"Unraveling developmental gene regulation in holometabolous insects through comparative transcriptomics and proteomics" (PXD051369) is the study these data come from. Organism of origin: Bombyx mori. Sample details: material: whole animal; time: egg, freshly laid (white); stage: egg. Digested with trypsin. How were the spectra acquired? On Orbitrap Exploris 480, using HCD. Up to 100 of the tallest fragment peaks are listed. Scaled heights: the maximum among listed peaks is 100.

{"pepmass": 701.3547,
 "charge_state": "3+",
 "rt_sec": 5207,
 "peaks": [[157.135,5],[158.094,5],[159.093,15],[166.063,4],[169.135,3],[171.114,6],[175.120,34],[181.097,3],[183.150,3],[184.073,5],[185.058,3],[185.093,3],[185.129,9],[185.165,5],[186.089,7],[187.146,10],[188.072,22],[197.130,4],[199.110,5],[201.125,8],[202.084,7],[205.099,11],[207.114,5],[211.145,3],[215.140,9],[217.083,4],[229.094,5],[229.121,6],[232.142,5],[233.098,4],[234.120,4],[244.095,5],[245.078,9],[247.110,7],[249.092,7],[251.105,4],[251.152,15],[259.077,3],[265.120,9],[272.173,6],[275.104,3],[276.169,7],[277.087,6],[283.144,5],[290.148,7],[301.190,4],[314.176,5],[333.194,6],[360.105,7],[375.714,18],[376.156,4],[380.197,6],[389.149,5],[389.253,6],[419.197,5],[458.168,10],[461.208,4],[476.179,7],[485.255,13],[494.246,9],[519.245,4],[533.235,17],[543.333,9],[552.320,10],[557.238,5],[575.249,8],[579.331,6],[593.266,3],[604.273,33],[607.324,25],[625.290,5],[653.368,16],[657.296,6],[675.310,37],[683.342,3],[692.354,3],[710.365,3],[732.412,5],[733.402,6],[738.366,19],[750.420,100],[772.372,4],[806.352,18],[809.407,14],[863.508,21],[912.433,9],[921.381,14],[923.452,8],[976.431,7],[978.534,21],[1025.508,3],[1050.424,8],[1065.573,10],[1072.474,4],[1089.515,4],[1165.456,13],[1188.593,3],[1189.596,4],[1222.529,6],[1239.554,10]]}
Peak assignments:
- 175.120: y1
- 276.169: y2
- 389.253: y3
- 552.320: y4
- 653.368: y5
- 750.420: y6
- 375.714: y6^2+
- 863.508: y7
- 978.534: y8
- 1065.573: y9
- 251.152: b2
- 380.197: b3
- 494.246: b4
- 607.324: b5
- 738.366: b6
- 809.407: b7
- 923.452: b8
- 519.245: b9^2+
- 1239.554: b11
- 158.094: y1-NH3
- 732.412: y6-H2O
- 733.402: y6-NH3
- 1222.529: b11-NH3
- 579.331: a5
ID: LHENLMANNSDLPTYLTR (0.99)
Mods: none
Elemental formula: C90H144N26O30S
Theoretical neutral mass: 2101.0262 Da
Matched intensity: 41%
Backbone bonds with an ion: 16 of 17
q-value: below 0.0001
Source protein: V-type proton ATPase subunit C (692828, Q2F673)
Residues: 86-103
Species: Bombyx mori
Precursor neutral mass: 2101.042 Da
Order not shown by the fragments: L1-H2
Probably co-isolated: EYNSVMTLDEDMAANEDR [z=3] - y2 290.148, y4 533.235, b5 593.266, y5 604.273, y6 675.310, y7 806.352, y8 921.381, y9 1050.424, y10 1165.456